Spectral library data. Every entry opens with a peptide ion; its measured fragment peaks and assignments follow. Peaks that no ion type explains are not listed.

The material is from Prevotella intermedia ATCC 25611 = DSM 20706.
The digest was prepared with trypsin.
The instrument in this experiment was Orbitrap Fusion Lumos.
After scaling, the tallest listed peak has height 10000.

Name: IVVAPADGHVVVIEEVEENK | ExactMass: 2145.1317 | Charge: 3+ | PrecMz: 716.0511
129.102; 933 "y1-H2O" | 143.118; 501 "internal VA-CO" | 147.113; 405 "y1"
171.113; 456 "internal VA" | 171.149; 353 "internal VV-CO" | 185.165; 10000 "a2"
199.144; 522 "internal VV" | 213.160; 8306 "b2" | 261.156; 1849 "y2"
284.124; 879 "internal PAD" | 312.228; 2454 "b3" | 372.186; 488 "y3-H2O"
383.266; 581 "b4" | 390.198; 889 "y3" | 478.205; 1830 "internal PADGH"
501.230; 345 "y4-H2O" | 519.241; 1337 "y4" | 577.273; 2168 "internal PADGHV"
618.309; 1044 "y5" | 712.375; 448 "y12++" | 798.405; 342 "y14++"
798.901; 406 "y14++ iso1" | 833.919; 391 "y15++" | 873.437; 494 "y16-H2O++"
873.937; 872 "y16-NH3++" | 876.395; 1493 "y7" | 882.444; 8569 "y16++"
908.957; 457 "y17-H2O++" | 917.963; 3315 "y17++" | 958.991; 544 "y18-NH3++"
967.497; 3184 "y18++" | 989.478; 2217 "y8" | 1017.033; 483 "y19++"
1017.535; 1066 "y19++ iso1" | 1058.599; 371 "b11" | 1088.547; 2585 "y9"
1187.615; 3784 "y10" | 1286.682; 1870 "y11" | 1423.742; 440 "y12"
1480.762; 477 "y13" | 1595.789; 354 "y14"
Assignment confidence: secure

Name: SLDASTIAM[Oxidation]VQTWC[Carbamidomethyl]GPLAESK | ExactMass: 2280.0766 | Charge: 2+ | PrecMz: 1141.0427
129.102; 1077 "y1-H2O" | 147.112; 1516 "y1" | 173.128; 4418 "a2"
201.123; 3504 "b2" | 234.144; 4133 "y2" | 274.103; 1028 "internal DAS"
316.150; 6999 "b3" | 345.177; 2468 "y3-H2O" | 363.188; 1890 "y3"
369.177; 1972 "b4-H2O" | 387.188; 5428 "b4" | 434.225; 3786 "y4"
456.209; 1108 "b5-H2O" | 557.258; 3191 "b6-H2O" | 644.362; 5133 "y6"
670.343; 1718 "b7-H2O" | 701.385; 10000 "y7" | 741.379; 1450 "b8-H2O"
861.416; 8609 "y8" | 1047.495; 4525 "y9" | 1148.544; 6139 "y10"
1259.579; 3632 "y11-NH3" | 1276.602; 5171 "y11" | 1375.671; 3495 "y12"
1458.708; 2145 "y13-CH4SO" | 1522.709; 1468 "y13" | 1523.712; 1657 "y13 iso1"
1529.747; 5009 "y14-CH4SO" | 1593.746; 3335 "y14"
Assignment confidence: secure

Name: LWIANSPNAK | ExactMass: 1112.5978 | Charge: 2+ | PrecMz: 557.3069
84.081; 1176 "immonium K-NH3" | 86.096; 4863 "immonium L/I" | 129.103; 2074 "y1-H2O"
130.087; 916 "y1-NH3" | 147.113; 1658 "y1" | 158.093; 536 "internal AN-CO"
159.092; 1078 "immonium W" | 185.129; 452 "internal IA" | 186.088; 2578 "internal AN"
200.140; 939 "y2-H2O" | 201.124; 574 "y2-NH3" | 212.103; 983 "internal PN"
272.177; 5703 "a2" | 283.140; 418 "internal PNA" | 300.172; 7163 "b2"
315.167; 518 "y3-NH3" | 412.220; 471 "y4-NH3" | 429.247; 3088 "y4"
516.279; 1112 "y5" | 630.321; 2324 "y6" | 701.358; 6235 "y7"
796.427; 524 "y8-H2O" | 797.413; 712 "y8-NH3" | 814.442; 10000 "y8"
1000.515; 450 "y9"
Assignment confidence: secure

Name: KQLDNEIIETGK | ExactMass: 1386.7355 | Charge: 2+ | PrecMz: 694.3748
101.071; 576 "immonium Q" | 129.102; 10000 "y1-H2O" | 147.113; 2405 "y1"
204.135; 3506 "y2" | 239.150; 2329 "b2-H2O" | 240.134; 2063 "b2-NH3"
305.182; 4294 "y3" | 434.225; 3086 "y4" | 547.309; 1649 "y5"
685.859; 2494 "p-NH3++" | 841.437; 1460 "b7" | 903.477; 2808 "y8"
1018.510; 2168 "y9" | 1083.564; 1888 "b9" | 1131.590; 6416 "y10"
1242.622; 1262 "y11-NH3" | 1259.658; 2467 "y11"
Assignment confidence: secure

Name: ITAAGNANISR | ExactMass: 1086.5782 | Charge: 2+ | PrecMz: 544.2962
86.097; 6221 "immonium L/I" | 115.087; 753 "internal AA-CO" | 143.082; 757 "internal AA"
145.098; 1199 "internal TA-CO" | 155.083; 313 "internal TA-H2O" | 173.093; 1464 "internal TA"
175.120; 1520 "y1" | 187.145; 4548 "a2" | 197.130; 3840 "b2-H2O"
215.141; 3042 "b2" | 226.120; 238 "internal TAA-H2O" | 243.110; 253 "internal AGN"
244.131; 732 "internal TAA" | 262.153; 963 "y2" | 268.168; 3428 "b3-H2O"
286.178; 631 "b3" | 329.221; 348 "a4" | 357.216; 246 "b4"
375.238; 576 "y3" | 393.202; 243 "y8-NH3++" | 401.715; 308 "y8++"
428.227; 263 "y9-H2O++" | 437.235; 331 "y9++" | 472.254; 304 "y4-NH3"
489.282; 1340 "y4" | 560.320; 1548 "y5" | 674.363; 1635 "y6"
714.361; 526 "y7-NH3" | 731.386; 6943 "y7" | 785.399; 276 "y8-NH3"
802.424; 5386 "y8" | 855.449; 232 "y9-H2O" | 856.439; 512 "y9-NH3"
873.461; 10000 "y9" | 956.500; 257 "y10-H2O" | 974.510; 2822 "y10"
Assignment confidence: secure

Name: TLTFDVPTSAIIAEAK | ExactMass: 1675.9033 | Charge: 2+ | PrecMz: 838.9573
120.081; 253 "immonium F" | 129.102; 297 "y1-H2O" | 187.144; 4216 "a2"
197.129; 262 "b2-H2O" | 201.124; 338 "y2-NH3" | 215.139; 3311 "b2"
218.150; 682 "y2" | 221.129; 1365 "internal TF-CO" | 249.124; 1111 "internal TF"
263.103; 608 "internal FD" | 298.177; 1759 "b3-H2O" | 316.187; 1257 "b3"
329.182; 396 "y3-H2O" | 346.140; 334 "internal TFD-H2O" | 357.178; 1302 "internal PTSA"
364.151; 4094 "internal TFD" | 418.230; 1087 "y4" | 445.246; 335 "b4-H2O"
463.219; 298 "internal TFDV" | 470.262; 1986 "internal PTSAI" | 477.235; 275 "internal LTFD"
531.315; 1288 "y5" | 560.273; 1043 "b5-H2O" | 578.284; 681 "b5"
583.346; 1022 "internal PTSAII" | 644.400; 392 "y6" | 659.339; 359 "b6-H2O"
715.436; 367 "y7" | 802.464; 449 "y8" | 903.514; 554 "y9"
982.558; 289 "y10-H2O" | 1000.568; 10000 "y10" | 1099.635; 833 "y11"
1214.663; 1472 "y12" | 1361.731; 986 "y13" | 1462.779; 646 "y14"
Assignment confidence: secure